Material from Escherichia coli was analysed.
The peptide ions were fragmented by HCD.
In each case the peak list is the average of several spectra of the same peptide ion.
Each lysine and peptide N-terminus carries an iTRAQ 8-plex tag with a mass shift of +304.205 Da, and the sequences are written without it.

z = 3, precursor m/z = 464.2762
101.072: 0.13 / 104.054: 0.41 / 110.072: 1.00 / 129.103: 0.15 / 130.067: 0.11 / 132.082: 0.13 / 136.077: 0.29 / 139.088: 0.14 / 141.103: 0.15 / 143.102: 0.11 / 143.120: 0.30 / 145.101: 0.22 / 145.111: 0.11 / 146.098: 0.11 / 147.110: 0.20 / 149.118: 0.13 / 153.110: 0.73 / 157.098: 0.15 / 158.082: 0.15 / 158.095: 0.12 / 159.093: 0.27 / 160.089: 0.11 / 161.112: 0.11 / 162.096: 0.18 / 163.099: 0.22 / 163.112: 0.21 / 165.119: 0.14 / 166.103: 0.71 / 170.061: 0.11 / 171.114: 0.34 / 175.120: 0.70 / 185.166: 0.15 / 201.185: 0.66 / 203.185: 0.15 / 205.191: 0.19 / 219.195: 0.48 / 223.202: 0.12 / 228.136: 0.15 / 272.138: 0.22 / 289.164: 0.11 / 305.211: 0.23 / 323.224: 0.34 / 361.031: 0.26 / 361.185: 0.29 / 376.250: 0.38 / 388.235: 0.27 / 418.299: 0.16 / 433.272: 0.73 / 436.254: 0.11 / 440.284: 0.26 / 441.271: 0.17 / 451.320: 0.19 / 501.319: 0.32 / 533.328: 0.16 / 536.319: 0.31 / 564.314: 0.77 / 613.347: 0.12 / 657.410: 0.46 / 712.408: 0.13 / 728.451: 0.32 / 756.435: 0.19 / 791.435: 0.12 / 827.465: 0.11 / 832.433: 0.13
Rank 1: AGMVAGVIVNR
Posterior probability: 99%
Other candidates: nothing close
Protein match: Uridine phosphorylase (udp, P12758) | Position in protein: 213-223 | Residues the ladder does not order: none
Peak annotations: 104.05 = M immonium | 158.10 = y1-17 | 175.12 = y1 | 228.14 = int. VAG | 272.14 = y2-17 | 289.16 = y2 | 305.21 = intact tag | 376.25 = b1 | 388.24 = y3 | 433.27 = b2 | 501.32 = y4 | 536.32 = a3 | 564.31 = b3 | 657.41 = y6 | 728.45 = y7 | 791.44 = b6